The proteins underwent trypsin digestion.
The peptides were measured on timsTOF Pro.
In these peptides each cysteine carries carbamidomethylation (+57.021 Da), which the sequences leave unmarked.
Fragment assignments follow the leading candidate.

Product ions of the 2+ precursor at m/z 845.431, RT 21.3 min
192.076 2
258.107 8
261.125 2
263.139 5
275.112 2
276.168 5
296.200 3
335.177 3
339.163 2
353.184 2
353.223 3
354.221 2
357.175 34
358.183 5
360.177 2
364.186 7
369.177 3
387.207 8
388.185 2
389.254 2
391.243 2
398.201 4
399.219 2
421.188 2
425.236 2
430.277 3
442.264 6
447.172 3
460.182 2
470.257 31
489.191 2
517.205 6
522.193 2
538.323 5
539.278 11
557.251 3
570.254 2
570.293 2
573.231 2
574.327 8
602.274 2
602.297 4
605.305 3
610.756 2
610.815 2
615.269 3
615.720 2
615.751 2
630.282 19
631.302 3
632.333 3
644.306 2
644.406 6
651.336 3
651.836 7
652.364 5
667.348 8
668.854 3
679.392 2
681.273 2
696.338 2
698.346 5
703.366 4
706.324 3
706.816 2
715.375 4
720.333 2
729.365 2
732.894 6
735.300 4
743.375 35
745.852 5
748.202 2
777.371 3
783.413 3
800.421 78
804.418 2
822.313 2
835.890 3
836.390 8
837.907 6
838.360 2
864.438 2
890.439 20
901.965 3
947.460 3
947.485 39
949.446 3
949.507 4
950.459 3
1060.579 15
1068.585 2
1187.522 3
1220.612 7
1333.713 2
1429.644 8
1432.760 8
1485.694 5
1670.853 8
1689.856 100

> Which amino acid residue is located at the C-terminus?
Arginine, symbol R.

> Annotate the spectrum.
b3+ (258.11); y2+ (276.17); b4-H2O+ (339.16); b4+ (357.18); internal ICI (387.21); y3+ (389.25); internal CIF (421.19); a5+ (442.26); b5+ (470.26); y5+ (574.33); y10-NH3++ (602.30); y10++ (610.82); b6+ (630.28); y11++ (667.35); y6+ (703.37); a7+ (715.38); b7+ (743.38); y7-NH3+ (783.41); y7+ (800.42); b8+ (890.44); y8+ (947.49); y9+ (1060.58); y10+ (1220.61); y11+ (1333.71); y12+ (1432.76); precursor+ (1689.86)

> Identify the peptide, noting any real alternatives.
AGEVICIFPEGQLTR, 99%

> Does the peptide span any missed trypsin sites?
It has none.

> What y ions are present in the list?
y2, y3, y5, y6, y7, y8, y9, y10, y11 and y12.

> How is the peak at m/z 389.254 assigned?
mz=389.254; ion=y3+; description=the last 3 residues (LTR), charge 1+

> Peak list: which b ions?
b3, b4, b5, b6, b7 and b8.